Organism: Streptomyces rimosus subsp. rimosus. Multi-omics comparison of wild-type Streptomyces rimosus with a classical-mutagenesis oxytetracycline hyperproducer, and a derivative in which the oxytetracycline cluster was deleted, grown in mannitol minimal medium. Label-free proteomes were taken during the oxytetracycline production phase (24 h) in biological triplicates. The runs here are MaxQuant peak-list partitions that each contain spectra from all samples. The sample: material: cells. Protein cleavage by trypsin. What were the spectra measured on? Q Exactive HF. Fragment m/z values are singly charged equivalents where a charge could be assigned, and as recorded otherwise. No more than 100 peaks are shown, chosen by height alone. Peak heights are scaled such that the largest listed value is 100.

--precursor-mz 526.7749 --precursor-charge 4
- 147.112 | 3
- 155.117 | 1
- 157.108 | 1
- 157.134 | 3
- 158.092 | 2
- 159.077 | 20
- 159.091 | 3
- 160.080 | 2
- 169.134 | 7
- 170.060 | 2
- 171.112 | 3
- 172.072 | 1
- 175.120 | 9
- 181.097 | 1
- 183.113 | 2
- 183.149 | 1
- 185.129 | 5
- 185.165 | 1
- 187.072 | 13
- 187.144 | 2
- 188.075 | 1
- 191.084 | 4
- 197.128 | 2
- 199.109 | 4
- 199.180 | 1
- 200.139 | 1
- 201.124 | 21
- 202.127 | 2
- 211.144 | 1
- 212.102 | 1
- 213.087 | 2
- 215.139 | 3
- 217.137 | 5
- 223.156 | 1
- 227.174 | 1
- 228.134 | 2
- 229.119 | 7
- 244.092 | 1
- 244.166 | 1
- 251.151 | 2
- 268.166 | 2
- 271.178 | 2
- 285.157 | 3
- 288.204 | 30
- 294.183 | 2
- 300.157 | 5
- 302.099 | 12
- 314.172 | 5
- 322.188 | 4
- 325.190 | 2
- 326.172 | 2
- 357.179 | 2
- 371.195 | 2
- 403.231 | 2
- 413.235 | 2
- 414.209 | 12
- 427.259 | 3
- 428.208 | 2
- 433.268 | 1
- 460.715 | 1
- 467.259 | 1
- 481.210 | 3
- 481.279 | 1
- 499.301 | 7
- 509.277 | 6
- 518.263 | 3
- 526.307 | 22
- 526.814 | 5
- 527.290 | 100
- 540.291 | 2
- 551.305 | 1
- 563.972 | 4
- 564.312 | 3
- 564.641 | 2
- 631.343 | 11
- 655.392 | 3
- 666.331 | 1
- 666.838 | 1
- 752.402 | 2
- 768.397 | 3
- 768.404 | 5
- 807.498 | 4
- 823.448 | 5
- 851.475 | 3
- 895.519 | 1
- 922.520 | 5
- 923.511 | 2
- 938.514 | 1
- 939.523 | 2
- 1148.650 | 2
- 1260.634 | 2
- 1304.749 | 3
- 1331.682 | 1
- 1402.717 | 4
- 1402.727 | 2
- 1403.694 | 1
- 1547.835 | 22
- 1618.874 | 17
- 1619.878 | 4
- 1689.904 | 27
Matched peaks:
m/z 175.120: y1
m/z 288.204: y2
m/z 403.231: y3
m/z 518.263: y4
m/z 631.343: y5
m/z 768.397: y6
m/z 938.514: y8
m/z 1148.650: y10
m/z 1304.749: y11
m/z 1547.835: y14
m/z 1618.874: y15
m/z 540.291: y15+++
m/z 1689.904: y16
m/z 563.972: y16+++
m/z 187.072: b2
m/z 302.099: b3
m/z 157.108: y1-H2O
m/z 158.092: y1-NH3
m/z 271.178: y2-NH3
m/z 159.077: a2
m/z 157.134: internal-IA-CO
m/z 171.112: internal-AV
m/z 183.149: internal-PL-CO
m/z 185.129: internal-IA
m/z 201.124: internal-DI-CO
m/z 211.144: internal-PL
m/z 223.156: internal-HL-CO
m/z 229.119: internal-DI
m/z 244.092: internal-GAD
m/z 251.151: internal-HL
m/z 300.157: internal-ADI
m/z 371.195: internal-ADIA
m/z 160.080: a2 isotope
m/z 188.075: b2 isotope
m/z 202.127: internal-DI-CO isotope
m/z 1619.878: y15 isotope
Sequences that fit:
* DADIAAGADRPLAVHLDDLR 99%
Molecular formula: C89H146N28O31; Calculated mass: 2103.0709 Da; Mass error: -0.2 ppm; Bonds covered: 14 of 19; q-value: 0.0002; Protein match: Mycothiol-dependent maleylpyruvate isomerase (SRIMR7_31320, A0ABY3ZA57); Protein positions: 86-105; Measured neutral mass: 2103.070 Da